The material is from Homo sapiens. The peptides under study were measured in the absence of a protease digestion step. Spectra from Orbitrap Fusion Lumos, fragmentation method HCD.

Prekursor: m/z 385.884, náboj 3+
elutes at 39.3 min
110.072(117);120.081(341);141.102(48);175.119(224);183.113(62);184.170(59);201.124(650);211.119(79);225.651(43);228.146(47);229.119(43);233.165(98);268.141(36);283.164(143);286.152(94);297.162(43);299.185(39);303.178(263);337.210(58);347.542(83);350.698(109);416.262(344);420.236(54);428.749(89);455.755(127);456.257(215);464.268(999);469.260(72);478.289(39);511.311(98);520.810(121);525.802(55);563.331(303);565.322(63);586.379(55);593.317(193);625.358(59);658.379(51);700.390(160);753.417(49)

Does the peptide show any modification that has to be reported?
No.

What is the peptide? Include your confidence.
- DLARHFIQR [99%]

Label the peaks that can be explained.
{"y7++": 464.268, "a2": 201.124, "y3": 416.262, "immonium F": 120.081, "y4": 563.331, "y2": 303.178, "y1": 175.119, "b4": 456.257, "b5": 593.317, "y5": 700.390, "y7-NH3++": 455.755, "y8++": 520.810, "immonium H": 110.072, "y5++": 350.698, "y2-NH3": 286.152, "y6++": 428.749, "y8+++": 347.542, "a5": 565.322, "y6-NH3++": 420.236, "int. AR": 228.146, "b2": 229.119, "b5++": 297.162, "int. LARH": 478.289}